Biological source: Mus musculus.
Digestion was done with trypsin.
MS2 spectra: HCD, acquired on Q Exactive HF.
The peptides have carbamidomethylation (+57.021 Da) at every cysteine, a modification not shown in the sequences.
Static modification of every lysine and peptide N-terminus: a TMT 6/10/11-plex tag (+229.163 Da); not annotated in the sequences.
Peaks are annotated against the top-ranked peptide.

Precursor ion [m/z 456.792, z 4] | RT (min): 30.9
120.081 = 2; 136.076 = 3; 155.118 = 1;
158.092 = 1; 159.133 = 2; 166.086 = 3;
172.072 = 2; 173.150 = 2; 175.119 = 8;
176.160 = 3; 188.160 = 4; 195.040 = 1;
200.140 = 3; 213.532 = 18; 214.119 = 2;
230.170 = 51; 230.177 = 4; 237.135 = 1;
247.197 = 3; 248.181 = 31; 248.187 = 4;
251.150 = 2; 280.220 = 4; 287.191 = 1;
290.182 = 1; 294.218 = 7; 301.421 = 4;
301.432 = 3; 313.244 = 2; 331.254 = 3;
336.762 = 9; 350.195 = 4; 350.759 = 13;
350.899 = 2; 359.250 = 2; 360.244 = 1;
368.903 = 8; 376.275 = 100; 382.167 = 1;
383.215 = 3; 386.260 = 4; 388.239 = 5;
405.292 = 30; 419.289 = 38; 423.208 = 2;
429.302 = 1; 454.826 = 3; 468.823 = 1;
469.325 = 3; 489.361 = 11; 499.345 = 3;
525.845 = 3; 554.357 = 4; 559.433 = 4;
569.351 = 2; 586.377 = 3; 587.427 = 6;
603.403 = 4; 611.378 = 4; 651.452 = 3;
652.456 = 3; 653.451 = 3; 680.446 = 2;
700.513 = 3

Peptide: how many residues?
Its length is 10 residues.

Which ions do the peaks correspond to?
376.275,y1 +K
489.361,y2 +I
603.403,y3 +N
587.427,b1 +K
294.218,b1^2+
700.513,b2 +L
350.759,b2^2+
419.289,b3^2+ +H
468.823,b4^2+ +V
525.845,b5^2+ +N
350.899,b5^3+
554.357,b6^2+ +G
611.378,b7^2+ +N
359.250,y1-NH3
586.377,y3-NH3
559.433,a1
172.072,int. NG
214.119,int. VN
237.135,int. HV
251.150,int. LH
230.170,tag ion

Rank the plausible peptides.
KLHVNGNNIK (confidence 99%)